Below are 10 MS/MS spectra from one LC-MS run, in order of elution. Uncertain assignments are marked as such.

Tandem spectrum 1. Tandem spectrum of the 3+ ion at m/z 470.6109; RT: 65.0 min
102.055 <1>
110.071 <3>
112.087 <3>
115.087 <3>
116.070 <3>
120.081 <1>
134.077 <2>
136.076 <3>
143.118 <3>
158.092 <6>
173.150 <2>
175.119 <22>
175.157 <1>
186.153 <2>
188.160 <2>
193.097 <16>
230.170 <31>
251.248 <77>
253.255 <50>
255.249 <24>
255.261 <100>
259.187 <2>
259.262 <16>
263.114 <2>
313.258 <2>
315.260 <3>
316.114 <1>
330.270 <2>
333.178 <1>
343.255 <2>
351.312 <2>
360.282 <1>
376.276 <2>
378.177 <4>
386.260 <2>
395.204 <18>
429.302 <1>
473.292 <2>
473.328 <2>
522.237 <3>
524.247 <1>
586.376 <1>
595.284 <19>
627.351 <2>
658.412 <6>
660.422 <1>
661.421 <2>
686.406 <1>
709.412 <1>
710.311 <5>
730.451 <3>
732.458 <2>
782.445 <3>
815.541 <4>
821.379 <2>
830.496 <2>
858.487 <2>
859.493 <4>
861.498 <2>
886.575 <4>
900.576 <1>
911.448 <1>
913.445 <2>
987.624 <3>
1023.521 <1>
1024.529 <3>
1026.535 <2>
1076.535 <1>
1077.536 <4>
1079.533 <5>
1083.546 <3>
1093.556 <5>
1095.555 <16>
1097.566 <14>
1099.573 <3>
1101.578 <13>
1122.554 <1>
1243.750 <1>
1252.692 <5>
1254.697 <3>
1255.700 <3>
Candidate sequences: unknown

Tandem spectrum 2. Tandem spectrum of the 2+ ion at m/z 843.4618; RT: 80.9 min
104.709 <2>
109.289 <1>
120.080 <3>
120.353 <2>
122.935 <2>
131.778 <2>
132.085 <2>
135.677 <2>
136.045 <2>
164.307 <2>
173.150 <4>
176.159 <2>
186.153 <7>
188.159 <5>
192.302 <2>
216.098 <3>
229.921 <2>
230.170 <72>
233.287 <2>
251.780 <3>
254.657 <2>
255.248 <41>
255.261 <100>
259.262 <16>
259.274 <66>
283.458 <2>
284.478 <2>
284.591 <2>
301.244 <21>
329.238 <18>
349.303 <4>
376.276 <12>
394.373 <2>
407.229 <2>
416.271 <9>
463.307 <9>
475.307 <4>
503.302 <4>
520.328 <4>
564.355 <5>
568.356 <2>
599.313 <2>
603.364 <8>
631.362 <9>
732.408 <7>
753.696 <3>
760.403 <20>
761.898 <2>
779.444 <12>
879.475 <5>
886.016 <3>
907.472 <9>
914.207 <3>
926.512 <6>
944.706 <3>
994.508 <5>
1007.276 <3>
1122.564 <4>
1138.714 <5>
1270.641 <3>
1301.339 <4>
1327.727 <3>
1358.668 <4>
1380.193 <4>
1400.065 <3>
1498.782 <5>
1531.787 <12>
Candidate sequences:
* (tmt)-VSSQEFSQTSK(tmt) - 0.75
Assigned peaks: 120.080 (Imm-F), 230.170 (tag ion), 301.244 (a1), 329.238 (b1), 376.276 (y1), 416.271 (b2), 463.307 (y2), 475.307 (a3), 503.302 (b3), 564.355 (y3), 603.364 (a4), 631.362 (b4), 732.408 (a5), 760.403 (b5), 779.444 (y5), 879.475 (a6), 907.472 (b6), 926.512 (y6), 994.508 (b7), 1122.564 (b8), 1270.641 (y9)

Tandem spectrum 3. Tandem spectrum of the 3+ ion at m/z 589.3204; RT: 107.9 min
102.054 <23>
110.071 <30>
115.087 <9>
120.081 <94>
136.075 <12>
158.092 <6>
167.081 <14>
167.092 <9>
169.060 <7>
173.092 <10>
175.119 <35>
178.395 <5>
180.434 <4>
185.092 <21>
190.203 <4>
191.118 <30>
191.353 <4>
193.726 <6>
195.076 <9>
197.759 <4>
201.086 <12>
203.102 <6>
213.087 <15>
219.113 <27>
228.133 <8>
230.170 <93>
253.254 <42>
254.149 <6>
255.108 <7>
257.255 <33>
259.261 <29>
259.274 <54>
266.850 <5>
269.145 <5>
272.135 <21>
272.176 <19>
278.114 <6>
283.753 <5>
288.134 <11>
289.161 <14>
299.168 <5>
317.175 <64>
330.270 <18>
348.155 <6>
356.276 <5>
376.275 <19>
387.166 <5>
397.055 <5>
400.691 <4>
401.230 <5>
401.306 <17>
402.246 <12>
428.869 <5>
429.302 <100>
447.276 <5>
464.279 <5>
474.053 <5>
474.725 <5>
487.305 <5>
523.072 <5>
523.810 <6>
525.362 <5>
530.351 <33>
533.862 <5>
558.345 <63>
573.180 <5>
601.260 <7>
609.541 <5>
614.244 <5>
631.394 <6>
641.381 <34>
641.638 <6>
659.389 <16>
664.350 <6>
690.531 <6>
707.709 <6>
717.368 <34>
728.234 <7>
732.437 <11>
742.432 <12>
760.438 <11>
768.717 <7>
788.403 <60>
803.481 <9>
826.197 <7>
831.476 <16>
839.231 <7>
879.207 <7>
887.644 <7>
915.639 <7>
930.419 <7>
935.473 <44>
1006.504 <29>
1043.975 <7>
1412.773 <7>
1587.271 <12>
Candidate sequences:
* K(tmt)AETTAFAEWINR - 0.99
Matched intensity: 59%
Protein: Plastin-3 (MGAL_10B016256, A0A8B6C763)
Order not shown by the fragments: K1-A2, E9-W10
Assigned peaks: 102.054 (Imm-E), 120.081 (Imm-F), 158.092 (y1-NH3), 173.092 (TA internal), 175.119 (y1), 185.092 (TT-H2O internal), 191.118 (AF-CO internal), 201.086 (AE internal), 203.102 (TT internal), 219.113 (AF internal), 228.133 (IN internal), 230.170 (tag ion), 272.135 (y2-NH3), 289.161 (y2), 330.270 (a1), 348.155 (FAE internal), 387.166 (AEW internal), 401.306 (a2), 402.246 (y3), 429.302 (b2), 530.351 (a3), 558.345 (b3), 631.394 (a4), 641.381 (b4-H2O), 659.389 (b4), 717.368 (y5), 742.432 (b5-H2O), 760.438 (b5), 788.403 (y6), 803.481 (a6), 831.476 (b6), 935.473 (y7), 1006.504 (y8)

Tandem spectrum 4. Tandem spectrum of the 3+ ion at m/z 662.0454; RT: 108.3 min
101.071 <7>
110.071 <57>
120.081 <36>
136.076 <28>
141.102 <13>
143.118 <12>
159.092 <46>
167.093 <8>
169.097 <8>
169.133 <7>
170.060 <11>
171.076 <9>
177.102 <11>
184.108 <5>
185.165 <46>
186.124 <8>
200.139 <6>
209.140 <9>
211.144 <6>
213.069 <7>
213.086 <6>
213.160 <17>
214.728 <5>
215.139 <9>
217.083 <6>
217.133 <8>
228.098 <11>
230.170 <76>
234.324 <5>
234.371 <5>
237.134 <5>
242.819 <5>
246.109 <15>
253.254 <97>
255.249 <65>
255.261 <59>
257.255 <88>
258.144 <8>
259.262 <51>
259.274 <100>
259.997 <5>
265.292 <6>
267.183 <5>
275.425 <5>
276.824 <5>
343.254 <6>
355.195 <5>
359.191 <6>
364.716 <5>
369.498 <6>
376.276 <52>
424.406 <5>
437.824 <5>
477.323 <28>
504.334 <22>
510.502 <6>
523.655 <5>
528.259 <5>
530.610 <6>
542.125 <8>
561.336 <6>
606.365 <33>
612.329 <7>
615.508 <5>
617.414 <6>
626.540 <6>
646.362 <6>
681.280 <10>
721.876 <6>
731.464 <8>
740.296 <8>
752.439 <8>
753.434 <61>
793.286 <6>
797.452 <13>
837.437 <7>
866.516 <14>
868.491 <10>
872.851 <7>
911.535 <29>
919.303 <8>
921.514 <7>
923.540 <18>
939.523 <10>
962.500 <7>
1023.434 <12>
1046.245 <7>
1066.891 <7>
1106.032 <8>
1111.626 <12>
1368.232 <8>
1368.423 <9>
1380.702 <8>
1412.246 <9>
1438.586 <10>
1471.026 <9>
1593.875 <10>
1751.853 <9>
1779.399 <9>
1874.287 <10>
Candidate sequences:
* RPLLTSEAAWQNLQK(tmt) - 0.75
Assigned peaks: 101.071 (Imm-Q), 159.092 (Imm-W), 230.170 (tag ion), 237.134 (b2-NH3), 376.276 (y1), 504.334 (y2), 617.414 (y3), 731.464 (y4), 797.452 (b7), 868.491 (b8), 911.535 (a9), 921.514 (b9-H2O), 939.523 (b9)

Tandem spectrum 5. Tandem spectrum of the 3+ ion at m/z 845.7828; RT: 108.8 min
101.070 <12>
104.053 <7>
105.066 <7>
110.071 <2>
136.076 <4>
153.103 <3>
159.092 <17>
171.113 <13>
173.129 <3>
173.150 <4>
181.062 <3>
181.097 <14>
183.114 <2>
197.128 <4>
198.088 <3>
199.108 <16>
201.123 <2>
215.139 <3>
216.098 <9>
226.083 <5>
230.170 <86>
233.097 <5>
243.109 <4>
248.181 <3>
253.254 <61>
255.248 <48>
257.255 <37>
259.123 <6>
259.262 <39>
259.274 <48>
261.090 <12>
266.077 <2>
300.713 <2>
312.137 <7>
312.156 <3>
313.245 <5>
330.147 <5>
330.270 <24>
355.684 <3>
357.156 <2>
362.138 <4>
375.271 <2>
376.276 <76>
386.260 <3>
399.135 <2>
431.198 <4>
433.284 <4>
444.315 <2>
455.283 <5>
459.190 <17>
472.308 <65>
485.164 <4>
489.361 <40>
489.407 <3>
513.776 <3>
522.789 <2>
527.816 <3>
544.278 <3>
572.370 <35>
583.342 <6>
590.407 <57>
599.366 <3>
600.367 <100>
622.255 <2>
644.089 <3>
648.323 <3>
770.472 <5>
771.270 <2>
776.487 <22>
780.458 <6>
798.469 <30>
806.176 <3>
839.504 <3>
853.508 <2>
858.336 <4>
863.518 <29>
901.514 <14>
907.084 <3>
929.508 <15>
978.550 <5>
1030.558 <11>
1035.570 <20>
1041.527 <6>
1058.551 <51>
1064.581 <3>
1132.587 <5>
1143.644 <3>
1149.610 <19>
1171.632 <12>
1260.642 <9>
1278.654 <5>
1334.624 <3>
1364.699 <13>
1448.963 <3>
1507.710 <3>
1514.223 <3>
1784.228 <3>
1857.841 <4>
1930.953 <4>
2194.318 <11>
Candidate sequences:
* K(tmt)NQPTMEISQNGDSWTIK(tmt) - 0.95
Matched intensity: 71%
Protein: Lipocalin/cytosolic fatty-acid binding domain-containing protein (MGAL_10B025853, A0A8B6GHC2)
Order not shown by the fragments: K1-N2, P4-T5, S9-Q10
Assigned peaks: 101.070 (Imm-Q), 104.053 (Imm-M), 159.092 (Imm-W), 171.113 (PT-CO internal), 173.129 (IS-CO internal), 181.097 (PT-H2O internal), 183.114 (IS-H2O internal), 197.128 (TI-H2O internal), 198.088 (SQ-H2O internal), 199.108 (PT internal), 201.123 (IS internal), 215.139 (TI internal), 216.098 (SQ internal), 230.170 (tag ion), 233.097 (TM internal), 243.109 (NQ internal), 261.090 (ME internal), 312.137 (PTM-H2O internal), 330.147 (PTM internal), 330.270 (a1), 362.138 (TME internal), 376.276 (y1), 444.315 (a2), 455.283 (b2-NH3), 459.190 (PTME internal), 472.308 (b2), 489.361 (y2), 572.370 (a3), 583.342 (b3-NH3), 590.407 (y3), 600.367 (b3), 770.472 (a5), 776.487 (y4), 780.458 (b5-H2O), 798.469 (b5), 863.518 (y5), 901.514 (a6), 929.508 (b6), 978.550 (y6), 1030.558 (a7), 1035.570 (y7), 1041.527 (b7-NH3), 1058.551 (b7), 1132.587 (y8-NH3), 1143.644 (a8), 1149.610 (y8), 1171.632 (b8), 1260.642 (y9-NH3), 1364.699 (y10)

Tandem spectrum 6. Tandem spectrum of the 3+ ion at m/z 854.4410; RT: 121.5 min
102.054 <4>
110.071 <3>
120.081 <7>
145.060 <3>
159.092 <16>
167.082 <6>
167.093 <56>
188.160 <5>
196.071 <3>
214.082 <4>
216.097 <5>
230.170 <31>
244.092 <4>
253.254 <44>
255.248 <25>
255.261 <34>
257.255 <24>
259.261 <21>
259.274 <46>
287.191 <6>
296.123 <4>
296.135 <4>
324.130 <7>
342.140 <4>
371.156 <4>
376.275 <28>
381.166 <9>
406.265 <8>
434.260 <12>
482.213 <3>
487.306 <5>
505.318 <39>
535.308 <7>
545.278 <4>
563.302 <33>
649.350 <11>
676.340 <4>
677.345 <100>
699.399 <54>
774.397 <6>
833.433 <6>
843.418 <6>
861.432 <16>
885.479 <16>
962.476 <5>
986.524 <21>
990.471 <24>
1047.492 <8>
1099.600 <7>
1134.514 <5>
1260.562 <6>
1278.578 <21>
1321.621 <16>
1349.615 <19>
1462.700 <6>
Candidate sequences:
* (tmt)-GFENPSEGSSGALLTWH(cam)EK(tmt) - 0.75
Assigned peaks: 102.054 (Imm-E), 110.071 (Imm-H), 120.081 (Imm-F), 145.060 (GS internal), 159.092 (Imm-W), 216.097 (SGA internal), 230.170 (tag ion), 244.092 (EN internal), 287.191 (b1), 296.135 (H(cam)E-CO internal), 324.130 (H(cam)E internal), 371.156 (PSEG internal), 376.275 (y1), 381.166 (WH(cam) internal), 406.265 (a2), 434.260 (b2), 482.213 (TWH(cam) internal), 487.306 (y2-H2O), 505.318 (y2), 535.308 (a3), 563.302 (b3), 649.350 (a4), 677.345 (b4), 699.399 (y3), 774.397 (b5), 833.433 (a6), 843.418 (b6-H2O), 861.432 (b6), 885.479 (y4), 962.476 (a7), 986.524 (y5), 990.471 (b7), 1047.492 (b8), 1099.600 (y6), 1134.514 (b9), 1260.562 (b11-H2O), 1278.578 (b11), 1321.621 (a12), 1349.615 (b12), 1462.700 (b13)

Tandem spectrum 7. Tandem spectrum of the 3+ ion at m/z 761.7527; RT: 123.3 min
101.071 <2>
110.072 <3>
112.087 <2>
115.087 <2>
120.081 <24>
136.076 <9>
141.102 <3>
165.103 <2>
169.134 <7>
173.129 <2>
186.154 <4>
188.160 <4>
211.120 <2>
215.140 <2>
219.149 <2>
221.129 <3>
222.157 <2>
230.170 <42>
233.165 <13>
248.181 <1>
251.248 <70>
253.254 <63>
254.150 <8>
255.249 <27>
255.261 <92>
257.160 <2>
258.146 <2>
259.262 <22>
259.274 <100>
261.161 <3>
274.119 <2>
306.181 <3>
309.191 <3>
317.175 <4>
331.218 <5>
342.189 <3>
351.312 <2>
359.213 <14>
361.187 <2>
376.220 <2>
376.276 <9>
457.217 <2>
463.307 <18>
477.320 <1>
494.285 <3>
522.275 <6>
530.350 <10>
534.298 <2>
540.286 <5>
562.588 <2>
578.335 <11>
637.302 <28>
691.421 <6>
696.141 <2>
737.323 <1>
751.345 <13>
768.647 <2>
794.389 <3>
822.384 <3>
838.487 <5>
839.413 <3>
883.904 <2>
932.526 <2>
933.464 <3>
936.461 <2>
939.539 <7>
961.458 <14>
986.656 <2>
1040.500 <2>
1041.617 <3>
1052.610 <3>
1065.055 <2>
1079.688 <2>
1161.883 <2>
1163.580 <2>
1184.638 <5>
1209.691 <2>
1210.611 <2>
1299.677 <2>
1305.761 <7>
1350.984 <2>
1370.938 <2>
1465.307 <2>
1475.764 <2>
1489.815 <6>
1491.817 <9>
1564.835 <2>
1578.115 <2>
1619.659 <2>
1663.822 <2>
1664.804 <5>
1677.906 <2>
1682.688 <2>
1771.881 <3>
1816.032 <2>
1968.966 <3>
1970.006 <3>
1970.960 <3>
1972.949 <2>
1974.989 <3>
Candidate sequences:
* (tmt)-EYN(deam)NARPVGITFIDSK(tmt) - 0.98
Matched intensity: 30%
Protein: VWFA domain-containing protein (MGAL_10B006511, A0A8B6CSF4)
Order not shown by the fragments: P7-G9
Assigned peaks: 112.087 (Imm-R-NH3), 120.081 (Imm-F), 136.076 (Imm-Y), 230.170 (tag ion), 254.150 (PVG internal), 331.218 (a1), 342.189 (NAR internal), 359.213 (b1), 376.276 (y1), 457.217 (N(deam)NAR internal), 463.307 (y2), 494.285 (a2), 522.275 (b2), 578.335 (y3), 637.302 (b3), 691.421 (y4), 751.345 (b4), 794.389 (a5), 822.384 (b5), 838.487 (y5), 939.539 (y6), 961.458 (b6-NH3), 1052.610 (y7), 1305.761 (y10)

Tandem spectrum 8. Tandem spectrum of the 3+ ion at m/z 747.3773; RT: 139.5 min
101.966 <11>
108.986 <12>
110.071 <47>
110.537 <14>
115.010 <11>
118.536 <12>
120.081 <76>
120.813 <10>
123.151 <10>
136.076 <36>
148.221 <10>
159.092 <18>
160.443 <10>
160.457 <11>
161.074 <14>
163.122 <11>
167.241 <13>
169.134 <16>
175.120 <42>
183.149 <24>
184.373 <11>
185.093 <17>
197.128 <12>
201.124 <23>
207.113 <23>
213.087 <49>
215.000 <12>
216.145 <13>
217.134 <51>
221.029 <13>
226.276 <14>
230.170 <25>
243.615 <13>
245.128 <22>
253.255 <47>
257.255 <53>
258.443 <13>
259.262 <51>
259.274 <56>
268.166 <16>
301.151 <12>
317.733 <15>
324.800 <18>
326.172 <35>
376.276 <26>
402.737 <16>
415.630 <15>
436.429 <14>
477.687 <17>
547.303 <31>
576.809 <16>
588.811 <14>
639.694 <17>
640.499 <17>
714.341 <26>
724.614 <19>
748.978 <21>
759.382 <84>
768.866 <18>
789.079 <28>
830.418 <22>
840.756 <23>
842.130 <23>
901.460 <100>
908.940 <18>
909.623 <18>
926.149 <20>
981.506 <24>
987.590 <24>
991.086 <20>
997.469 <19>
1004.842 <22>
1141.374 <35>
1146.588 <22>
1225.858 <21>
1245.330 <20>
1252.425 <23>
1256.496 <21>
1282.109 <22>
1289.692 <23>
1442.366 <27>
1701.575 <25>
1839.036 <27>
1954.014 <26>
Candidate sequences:
* LSGPSGSQPLGNPFAAPDIMQR - 0.90
Matched intensity: 24%
Protein: Stress-induced-phosphoprotein 1 (MGAL_10B006565, A0A8B6HJH3)
Order not shown by the fragments: L1-S2, G3-Q8, P9-G11, N12-F14, P17-D18, I19-Q21
Assigned peaks: 120.081 (Imm-F), 175.120 (y1), 201.124 (b2), 268.166 (PLG internal), 326.172 (PDI internal), 547.303 (y4), 714.341 (b8), 759.382 (y6), 830.418 (y7), 901.460 (y8), 981.506 (b11)

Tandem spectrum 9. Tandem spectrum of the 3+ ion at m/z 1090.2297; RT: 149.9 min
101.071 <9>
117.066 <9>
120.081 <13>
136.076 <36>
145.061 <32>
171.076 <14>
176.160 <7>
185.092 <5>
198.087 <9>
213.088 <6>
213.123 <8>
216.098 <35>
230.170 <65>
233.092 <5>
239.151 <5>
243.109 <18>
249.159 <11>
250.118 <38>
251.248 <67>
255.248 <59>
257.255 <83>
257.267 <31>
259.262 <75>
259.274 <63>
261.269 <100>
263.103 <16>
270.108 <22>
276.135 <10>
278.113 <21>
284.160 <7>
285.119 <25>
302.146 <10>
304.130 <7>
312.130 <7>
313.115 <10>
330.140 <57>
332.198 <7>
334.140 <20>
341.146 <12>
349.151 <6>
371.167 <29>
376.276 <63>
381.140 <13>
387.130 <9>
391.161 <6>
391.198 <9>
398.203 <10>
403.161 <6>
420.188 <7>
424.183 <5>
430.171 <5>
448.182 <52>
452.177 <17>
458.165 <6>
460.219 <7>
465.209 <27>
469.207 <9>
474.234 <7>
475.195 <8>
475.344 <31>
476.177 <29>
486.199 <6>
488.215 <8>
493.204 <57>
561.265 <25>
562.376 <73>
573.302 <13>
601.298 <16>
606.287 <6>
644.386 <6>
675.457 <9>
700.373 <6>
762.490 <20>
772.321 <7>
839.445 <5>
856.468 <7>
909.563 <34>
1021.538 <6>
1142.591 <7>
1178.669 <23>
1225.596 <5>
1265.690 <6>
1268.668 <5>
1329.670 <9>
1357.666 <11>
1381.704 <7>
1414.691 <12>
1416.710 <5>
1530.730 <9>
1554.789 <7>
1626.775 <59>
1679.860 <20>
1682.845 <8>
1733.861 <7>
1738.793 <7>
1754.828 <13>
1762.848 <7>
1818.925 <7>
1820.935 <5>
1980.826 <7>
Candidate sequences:
* SGANYIQPDGAFLVRPSETSPGDFSISVK(tmt) - 0.99
Matched intensity: 42%
Protein: Growth factor receptor-binding protein 2 (MGAL_10B069296, A0A8B6FJI3)
Order not shown by the fragments: S1-G2, Q7-R15, P16-T19, P21-D23
Assigned peaks: 101.071 (Imm-Q), 117.066 (a2), 120.081 (Imm-F), 136.076 (Imm-Y), 145.061 (b2), 198.087 (b3-H2O), 216.098 (b3), 230.170 (tag ion), 243.109 (GAN internal), 270.108 (PDG internal), 276.135 (GAF internal), 302.146 (a4), 312.130 (b4-H2O), 313.115 (b4-NH3), 330.140 (b4), 332.198 (AFL internal), 341.146 (QPD internal), 349.151 (ANY internal), 376.276 (y1), 391.161 (DGAF internal), 391.198 (NYI internal), 465.209 (a5), 475.195 (b5-H2O), 475.344 (y2), 476.177 (b5-NH3), 488.215 (PDGAF internal), 493.204 (b5), 562.376 (y3), 601.298 (PDGAFL internal), 606.287 (b6), 675.457 (y4), 762.490 (y5), 909.563 (y6), 1178.669 (y9), 1265.690 (y10), 1679.860 (y14)

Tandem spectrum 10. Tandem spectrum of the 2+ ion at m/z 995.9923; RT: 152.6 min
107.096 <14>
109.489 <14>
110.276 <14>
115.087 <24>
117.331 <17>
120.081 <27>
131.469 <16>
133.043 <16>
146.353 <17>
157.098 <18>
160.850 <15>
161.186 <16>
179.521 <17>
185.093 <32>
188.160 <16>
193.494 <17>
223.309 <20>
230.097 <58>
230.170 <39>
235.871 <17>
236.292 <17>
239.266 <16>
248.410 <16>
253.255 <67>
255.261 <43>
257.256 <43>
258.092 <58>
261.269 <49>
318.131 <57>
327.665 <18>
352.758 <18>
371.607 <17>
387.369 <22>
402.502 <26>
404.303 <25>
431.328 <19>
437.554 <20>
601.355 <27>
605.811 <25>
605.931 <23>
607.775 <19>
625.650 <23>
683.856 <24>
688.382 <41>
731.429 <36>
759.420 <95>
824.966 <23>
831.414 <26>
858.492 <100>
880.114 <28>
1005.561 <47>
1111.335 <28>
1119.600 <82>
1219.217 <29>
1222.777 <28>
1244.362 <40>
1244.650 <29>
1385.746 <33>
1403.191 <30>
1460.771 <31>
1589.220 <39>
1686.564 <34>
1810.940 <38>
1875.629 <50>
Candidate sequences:
* (tmt)-GVTNSAVFNIPSPC(cam)PSD - 0.80
Assigned peaks: 120.081 (Imm-F), 133.043 (Imm-C(cam)), 230.170 (tag ion), 318.131 (y3), 601.355 (b4), 688.382 (b5), 731.429 (a6), 759.420 (b6), 858.492 (b7), 1005.561 (b8), 1119.600 (b9)

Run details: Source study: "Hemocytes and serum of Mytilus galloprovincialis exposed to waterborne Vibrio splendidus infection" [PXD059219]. Source species: Mytilus galloprovincialis. The sample: run type: fraction series; material: hemocytes; tmt mix: 5 control and 5 Vibrio splendidus infected pools; fraction: high pH fraction 5. Proteins were subjected to digestion with trypsin. The experiment used LTQ Orbitrap Elite as its mass spectrometer.